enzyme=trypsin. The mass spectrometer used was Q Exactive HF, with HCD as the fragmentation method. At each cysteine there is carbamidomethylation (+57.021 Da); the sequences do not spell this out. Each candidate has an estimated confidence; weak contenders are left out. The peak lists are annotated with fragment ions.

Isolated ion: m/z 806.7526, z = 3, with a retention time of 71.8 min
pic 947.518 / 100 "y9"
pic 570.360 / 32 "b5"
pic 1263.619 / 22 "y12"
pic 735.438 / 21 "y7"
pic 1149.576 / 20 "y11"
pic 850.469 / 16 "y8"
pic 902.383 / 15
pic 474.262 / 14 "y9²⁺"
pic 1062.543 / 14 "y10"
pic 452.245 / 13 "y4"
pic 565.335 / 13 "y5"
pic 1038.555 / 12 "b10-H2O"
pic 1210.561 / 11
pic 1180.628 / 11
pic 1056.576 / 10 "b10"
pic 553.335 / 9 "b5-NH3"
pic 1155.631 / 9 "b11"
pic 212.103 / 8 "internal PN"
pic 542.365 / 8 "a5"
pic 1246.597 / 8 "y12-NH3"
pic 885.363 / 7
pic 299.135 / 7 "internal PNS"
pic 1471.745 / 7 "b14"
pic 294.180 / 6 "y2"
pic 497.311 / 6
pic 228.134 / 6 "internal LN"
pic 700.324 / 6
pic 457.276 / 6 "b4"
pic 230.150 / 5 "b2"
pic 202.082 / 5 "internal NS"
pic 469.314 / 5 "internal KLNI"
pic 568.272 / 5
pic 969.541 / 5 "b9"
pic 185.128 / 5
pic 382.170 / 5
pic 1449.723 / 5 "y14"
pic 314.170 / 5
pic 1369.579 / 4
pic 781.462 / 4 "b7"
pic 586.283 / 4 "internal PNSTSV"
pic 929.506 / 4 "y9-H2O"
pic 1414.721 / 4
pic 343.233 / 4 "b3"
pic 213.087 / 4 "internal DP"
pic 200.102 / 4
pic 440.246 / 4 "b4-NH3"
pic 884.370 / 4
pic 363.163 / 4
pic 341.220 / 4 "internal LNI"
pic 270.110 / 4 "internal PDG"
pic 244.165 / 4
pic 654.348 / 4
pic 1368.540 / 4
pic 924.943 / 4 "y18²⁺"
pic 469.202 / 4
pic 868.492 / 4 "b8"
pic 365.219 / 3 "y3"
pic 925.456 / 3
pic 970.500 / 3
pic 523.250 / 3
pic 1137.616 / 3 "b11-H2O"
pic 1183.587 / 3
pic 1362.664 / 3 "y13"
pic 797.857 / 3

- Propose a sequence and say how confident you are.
  1) TKLNIPNSTSVNSDPDGLLSAFK, 0.99

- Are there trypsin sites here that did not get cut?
  No cut occurred after K2, so the count is 1.

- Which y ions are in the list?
  y2, y3, y4, y5, y7, y8, y9, y10, y11, y12, y13, y14 and y18.